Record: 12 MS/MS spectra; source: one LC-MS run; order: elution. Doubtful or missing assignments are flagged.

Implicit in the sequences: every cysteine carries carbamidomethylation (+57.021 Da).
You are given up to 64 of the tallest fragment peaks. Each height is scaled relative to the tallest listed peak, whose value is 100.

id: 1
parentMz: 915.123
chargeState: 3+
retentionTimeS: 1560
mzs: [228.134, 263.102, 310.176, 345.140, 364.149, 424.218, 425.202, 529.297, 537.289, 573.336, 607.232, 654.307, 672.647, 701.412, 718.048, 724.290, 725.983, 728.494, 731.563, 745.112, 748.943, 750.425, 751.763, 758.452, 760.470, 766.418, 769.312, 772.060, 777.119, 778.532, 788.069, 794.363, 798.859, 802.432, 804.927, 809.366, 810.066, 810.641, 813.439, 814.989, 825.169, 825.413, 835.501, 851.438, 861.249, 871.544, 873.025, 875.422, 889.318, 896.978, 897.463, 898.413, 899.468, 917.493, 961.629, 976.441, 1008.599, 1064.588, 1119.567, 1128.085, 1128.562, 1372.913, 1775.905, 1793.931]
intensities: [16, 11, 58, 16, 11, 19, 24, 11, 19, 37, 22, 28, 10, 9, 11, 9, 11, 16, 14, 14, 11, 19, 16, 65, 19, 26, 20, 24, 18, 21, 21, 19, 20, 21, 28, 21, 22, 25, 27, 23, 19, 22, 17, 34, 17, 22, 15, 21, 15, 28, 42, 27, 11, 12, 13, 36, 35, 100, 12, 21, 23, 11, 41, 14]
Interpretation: GVAM(ox)NPVEHPHGGGNHQHIGKPSTIR (0.90)
Peaks accounted for:
mz,ion
228.13,b3
573.34,y5
758.45,y7
871.54,y8
896.98,y17(2+)
1008.60,y9
1119.57,y21-17(2+)
1128.09,y21(2+)
1775.91,y17-17

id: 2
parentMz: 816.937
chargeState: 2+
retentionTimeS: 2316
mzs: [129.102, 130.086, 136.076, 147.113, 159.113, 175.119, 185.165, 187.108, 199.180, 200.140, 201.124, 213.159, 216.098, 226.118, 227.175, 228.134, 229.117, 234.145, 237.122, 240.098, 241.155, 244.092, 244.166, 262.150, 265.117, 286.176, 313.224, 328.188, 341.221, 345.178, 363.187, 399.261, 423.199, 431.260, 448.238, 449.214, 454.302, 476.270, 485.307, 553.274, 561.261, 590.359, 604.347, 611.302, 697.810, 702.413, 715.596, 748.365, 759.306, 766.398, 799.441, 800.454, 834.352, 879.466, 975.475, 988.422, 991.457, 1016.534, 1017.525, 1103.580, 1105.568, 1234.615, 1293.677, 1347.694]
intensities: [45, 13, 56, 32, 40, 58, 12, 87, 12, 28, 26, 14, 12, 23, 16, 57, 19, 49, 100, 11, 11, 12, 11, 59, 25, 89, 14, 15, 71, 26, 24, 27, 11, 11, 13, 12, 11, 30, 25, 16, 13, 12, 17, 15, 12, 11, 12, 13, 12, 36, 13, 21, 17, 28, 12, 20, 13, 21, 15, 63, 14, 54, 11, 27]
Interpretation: SVVLMSHLGRPDGHK (0.99)
Peaks accounted for:
mz,ion
129.10,y1-18
130.09,y1-17
147.11,y1
159.11,a2
187.11,b2
286.18,b3
399.26,b4
553.27,y5
766.40,y7
1016.53,y9
1103.58,y10
1234.62,y11
1347.69,y12

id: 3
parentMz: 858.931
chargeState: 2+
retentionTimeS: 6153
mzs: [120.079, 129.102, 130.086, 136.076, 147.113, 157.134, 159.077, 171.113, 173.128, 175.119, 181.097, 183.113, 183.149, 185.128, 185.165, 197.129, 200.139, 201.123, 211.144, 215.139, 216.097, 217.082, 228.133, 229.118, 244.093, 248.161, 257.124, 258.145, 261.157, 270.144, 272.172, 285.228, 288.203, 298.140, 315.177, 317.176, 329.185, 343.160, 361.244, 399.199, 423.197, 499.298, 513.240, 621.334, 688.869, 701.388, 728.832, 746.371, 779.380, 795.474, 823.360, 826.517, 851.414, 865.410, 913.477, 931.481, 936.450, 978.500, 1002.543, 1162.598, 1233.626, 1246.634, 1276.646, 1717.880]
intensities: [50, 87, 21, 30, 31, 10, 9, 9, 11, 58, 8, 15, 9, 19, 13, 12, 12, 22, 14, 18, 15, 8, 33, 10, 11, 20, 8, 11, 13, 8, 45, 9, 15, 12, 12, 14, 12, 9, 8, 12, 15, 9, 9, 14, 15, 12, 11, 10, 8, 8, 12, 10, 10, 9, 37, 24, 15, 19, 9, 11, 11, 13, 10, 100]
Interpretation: KMFSAEEISSM(ox)VLTK (0.90)
Peaks accounted for:
mz,ion
120.08,Imm-F
129.10,y1-18
130.09,y1-17
147.11,y1
248.16,y2
361.24,y3
823.36,b7
936.45,b8

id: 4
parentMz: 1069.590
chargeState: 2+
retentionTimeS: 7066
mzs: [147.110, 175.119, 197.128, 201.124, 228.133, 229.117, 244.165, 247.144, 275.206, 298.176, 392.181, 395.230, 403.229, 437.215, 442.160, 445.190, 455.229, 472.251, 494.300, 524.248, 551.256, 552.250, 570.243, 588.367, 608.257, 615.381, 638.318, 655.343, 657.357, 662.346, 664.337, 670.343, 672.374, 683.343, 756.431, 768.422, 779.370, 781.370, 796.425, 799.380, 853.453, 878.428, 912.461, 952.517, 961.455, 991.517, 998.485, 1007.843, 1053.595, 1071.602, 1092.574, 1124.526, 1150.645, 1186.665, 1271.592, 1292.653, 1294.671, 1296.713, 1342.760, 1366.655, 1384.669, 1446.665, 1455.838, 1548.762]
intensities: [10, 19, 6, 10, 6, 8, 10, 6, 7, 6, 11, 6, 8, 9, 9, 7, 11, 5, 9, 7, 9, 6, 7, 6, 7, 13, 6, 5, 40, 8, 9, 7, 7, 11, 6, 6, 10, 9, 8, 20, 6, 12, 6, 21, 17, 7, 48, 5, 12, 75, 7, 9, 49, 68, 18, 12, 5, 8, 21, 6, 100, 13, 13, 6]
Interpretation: KYYDLLGVPVTATEAEIKK (0.90)
Peaks accounted for:
mz,ion
147.11,y1
275.21,y2
298.18,int PVT
392.18,int YDL
437.22,b3-18
442.16,int YYD
455.23,b3
552.25,b4-18
588.37,y5
655.34,a5
683.34,b5
796.43,b6
853.45,b7
952.52,b8
1071.60,y10-18
1186.67,y11
1342.76,y13
1455.84,y14

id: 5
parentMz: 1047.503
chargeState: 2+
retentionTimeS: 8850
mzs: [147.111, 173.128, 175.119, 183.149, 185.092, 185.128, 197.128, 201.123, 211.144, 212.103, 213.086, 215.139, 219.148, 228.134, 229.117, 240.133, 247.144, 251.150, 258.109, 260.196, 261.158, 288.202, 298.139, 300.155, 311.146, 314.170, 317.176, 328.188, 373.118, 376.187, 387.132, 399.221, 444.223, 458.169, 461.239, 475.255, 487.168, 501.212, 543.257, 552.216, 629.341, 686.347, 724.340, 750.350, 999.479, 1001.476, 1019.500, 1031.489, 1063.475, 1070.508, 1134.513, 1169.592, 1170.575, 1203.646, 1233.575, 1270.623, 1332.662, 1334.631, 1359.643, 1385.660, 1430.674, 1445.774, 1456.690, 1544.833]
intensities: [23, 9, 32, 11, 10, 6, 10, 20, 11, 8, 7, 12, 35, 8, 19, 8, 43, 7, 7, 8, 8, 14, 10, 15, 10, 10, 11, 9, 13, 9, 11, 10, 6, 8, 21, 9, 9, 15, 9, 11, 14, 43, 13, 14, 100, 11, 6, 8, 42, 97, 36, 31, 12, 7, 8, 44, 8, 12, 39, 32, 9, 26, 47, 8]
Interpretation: FVVDLADTVAPTDIEEGM(ox)R (0.90)
Peaks accounted for:
mz,ion
175.12,y1
219.15,a2
247.14,b2
300.16,int DLA
314.17,int VVD
328.19,int VDL
444.22,y4-64
461.24,b4
686.35,y6-64
750.35,y6
999.48,y9-64
1063.48,y9
1070.51,y10-64
1134.51,y10
1233.58,y11
1270.62,y12-64
1334.63,y12
1385.66,y13-64
1456.69,y14-64

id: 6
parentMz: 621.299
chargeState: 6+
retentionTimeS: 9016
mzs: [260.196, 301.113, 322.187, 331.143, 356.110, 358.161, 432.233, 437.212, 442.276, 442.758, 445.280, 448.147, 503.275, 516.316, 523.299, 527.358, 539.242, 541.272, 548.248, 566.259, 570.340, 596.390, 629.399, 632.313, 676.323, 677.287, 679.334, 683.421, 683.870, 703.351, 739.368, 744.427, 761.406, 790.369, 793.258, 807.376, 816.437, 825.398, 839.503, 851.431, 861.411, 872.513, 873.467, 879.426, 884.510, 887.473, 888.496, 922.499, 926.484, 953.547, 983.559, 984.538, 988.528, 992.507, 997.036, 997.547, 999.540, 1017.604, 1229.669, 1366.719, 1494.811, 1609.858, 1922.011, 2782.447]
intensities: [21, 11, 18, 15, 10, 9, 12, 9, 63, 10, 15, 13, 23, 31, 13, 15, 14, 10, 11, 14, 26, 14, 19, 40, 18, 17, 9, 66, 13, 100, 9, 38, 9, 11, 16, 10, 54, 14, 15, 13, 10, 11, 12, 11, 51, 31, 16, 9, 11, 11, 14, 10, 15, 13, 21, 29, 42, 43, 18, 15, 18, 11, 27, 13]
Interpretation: NADM(ox)SEEMQEDAIHIAAGAIDKHDLEKDIAANIK (0.90)
Peaks accounted for:
mz,ion
260.20,y2
301.11,b3
322.19,int AIH
358.16,int DLE
437.21,int DAIH
445.28,y4
448.15,b4
516.32,y5
629.40,y6
683.87,y12(2+)
744.43,y7
793.26,b7
872.51,y8
888.50,y16-18(2+)
983.56,y9-18
984.54,y9-17
988.53,y19-17(2+)
997.04,y19(2+)
1229.67,y11
1366.72,y12
1494.81,y13
1609.86,y14
1922.01,y18
2782.45,y26-17

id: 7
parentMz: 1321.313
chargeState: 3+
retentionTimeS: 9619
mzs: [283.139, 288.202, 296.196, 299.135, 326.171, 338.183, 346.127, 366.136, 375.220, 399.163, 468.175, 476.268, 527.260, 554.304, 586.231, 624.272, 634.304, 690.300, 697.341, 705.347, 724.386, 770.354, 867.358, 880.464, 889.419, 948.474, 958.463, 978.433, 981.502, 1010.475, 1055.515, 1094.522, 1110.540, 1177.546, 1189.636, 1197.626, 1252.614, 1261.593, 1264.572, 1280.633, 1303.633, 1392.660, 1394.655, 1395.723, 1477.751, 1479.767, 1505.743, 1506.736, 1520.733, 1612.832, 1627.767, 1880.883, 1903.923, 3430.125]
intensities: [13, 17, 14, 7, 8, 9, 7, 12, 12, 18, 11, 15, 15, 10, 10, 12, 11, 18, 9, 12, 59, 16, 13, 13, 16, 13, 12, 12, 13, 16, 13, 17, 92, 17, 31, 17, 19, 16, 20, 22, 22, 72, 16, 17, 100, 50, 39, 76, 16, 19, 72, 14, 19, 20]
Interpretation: LISVHCERDPANIPWDKDGAEYVVESTGVFTTIDK (0.90)
Peaks accounted for:
mz,ion
283.14,int PAN
296.20,b3-18
375.22,y3
399.16,int PWD
476.27,y4
527.26,int PWDK
724.39,y6
880.46,y8
981.50,y9
1110.54,b9
1261.59,b11-17
1392.66,b12
1395.72,y13
1477.75,a13
1505.74,b13
1903.92,b16

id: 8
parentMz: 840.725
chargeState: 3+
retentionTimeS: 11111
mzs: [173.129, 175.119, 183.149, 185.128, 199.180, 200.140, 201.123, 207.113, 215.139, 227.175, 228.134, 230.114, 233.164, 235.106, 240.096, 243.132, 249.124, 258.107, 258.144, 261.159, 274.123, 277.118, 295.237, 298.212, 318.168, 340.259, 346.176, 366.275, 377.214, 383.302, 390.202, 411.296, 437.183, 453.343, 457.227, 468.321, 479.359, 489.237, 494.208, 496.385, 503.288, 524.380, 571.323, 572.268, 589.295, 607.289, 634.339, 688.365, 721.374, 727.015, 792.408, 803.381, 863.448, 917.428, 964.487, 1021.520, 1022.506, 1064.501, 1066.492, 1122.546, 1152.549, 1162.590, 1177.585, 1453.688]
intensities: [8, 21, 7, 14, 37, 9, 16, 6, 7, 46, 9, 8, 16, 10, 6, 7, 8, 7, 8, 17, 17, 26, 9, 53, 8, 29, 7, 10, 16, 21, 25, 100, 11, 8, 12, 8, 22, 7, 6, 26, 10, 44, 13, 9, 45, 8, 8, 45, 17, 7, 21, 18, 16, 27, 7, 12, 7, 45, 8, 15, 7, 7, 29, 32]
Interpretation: LCYVALDFEQEMGTAASSSALEK (0.90)
Peaks accounted for:
mz,ion
258.14,y2-18
274.12,b2
437.18,b3
607.29,b5
634.34,y6
721.37,y7
792.41,y8
863.45,y9
964.49,y10
1021.52,y11
1152.55,y12

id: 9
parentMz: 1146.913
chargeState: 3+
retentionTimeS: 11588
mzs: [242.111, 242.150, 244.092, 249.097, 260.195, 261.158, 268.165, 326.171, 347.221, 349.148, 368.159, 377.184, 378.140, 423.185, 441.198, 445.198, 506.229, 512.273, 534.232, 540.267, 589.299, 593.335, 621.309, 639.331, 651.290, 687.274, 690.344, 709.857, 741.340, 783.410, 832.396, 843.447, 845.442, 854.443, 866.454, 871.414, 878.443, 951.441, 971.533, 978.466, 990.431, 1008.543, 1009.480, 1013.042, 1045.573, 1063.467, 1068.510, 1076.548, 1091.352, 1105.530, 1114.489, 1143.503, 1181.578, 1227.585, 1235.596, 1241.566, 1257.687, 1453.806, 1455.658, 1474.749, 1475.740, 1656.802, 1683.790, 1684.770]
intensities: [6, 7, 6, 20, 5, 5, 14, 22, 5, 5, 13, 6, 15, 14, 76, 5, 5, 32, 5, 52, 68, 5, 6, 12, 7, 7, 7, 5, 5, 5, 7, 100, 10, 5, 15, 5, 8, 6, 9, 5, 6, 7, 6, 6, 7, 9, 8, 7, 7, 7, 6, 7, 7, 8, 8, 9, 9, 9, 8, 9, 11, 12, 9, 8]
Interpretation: (pyro)-QITDVVNIGIGGSDLGPVM(ox)VTECLKPYASHIR (0.90)
Peaks accounted for:
mz,ion
268.17,int LGP
326.17,b3
423.19,b4-18
441.20,b4
512.27,a5
540.27,b5
639.33,b6
843.45,y7
866.45,b8
971.53,y8
1474.75,y12
1475.74,y12 iso1

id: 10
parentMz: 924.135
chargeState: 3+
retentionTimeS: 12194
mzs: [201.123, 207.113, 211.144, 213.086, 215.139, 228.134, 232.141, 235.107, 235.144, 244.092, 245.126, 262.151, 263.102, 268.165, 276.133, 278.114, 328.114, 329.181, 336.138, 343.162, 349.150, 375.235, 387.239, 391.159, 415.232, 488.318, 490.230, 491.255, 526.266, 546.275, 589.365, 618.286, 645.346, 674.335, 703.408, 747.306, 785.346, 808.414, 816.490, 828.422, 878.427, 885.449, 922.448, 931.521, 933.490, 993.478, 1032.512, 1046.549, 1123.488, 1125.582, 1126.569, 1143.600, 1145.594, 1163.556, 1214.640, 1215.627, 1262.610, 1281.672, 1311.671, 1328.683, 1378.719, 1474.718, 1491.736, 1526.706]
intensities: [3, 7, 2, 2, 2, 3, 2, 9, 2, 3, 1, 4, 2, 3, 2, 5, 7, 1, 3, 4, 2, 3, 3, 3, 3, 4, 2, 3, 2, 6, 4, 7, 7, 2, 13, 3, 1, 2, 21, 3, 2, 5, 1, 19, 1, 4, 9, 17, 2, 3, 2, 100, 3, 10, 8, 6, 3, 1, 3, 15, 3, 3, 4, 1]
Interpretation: NEFNLESKSTIGVEFATKSVEIDGR (0.25)
Peaks accounted for:
mz,ion
232.14,y2
244.09,b2
391.16,b3
618.29,b5
1328.68,y24(2+)

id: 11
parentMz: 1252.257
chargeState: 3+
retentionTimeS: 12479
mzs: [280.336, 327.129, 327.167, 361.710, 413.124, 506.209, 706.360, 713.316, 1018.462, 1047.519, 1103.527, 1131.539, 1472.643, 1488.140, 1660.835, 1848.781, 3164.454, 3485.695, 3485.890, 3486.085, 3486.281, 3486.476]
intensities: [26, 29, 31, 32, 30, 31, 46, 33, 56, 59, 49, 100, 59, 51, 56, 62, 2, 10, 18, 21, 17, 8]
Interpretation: RPESQDSAFIWDDFMLVNNSELLNNLGNFVNR (0.60)
Peaks accounted for:
mz,ion
706.36,y6
713.32,b6
1018.46,b9
1047.52,y9
1131.54,b10

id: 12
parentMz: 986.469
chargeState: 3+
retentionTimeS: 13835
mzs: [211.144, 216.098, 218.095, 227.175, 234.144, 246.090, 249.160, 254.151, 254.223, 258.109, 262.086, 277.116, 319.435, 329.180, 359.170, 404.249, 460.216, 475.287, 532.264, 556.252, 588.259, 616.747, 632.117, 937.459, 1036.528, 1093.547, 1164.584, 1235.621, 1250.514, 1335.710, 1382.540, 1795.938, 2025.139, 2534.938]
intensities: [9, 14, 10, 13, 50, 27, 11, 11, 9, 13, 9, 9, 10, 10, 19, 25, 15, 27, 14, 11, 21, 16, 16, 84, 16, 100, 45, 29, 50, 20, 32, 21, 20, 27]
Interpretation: NMITGTSQADCAM(ox)LIVAAGVGEFEAGISK (0.90)
Peaks accounted for:
mz,ion
216.10,int SQ
218.10,a2
227.18,int LI
234.14,y2
246.09,b2
258.11,int EAG
277.12,int EF
329.18,int AGIS
359.17,b3
404.25,y4
460.22,b4
475.29,y5
937.46,y9
1036.53,y10
1093.55,y11
1164.58,y12
1235.62,y13
1250.51,b12

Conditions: Organism: Schistosoma mansoni. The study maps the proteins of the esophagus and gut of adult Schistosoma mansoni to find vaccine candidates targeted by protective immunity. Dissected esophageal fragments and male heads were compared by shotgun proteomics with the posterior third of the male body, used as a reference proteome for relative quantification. Conditions of this sample: material: male head; time: adult, 45 days after mouse infection; sex: male. Proteins were subjected to digestion with trypsin.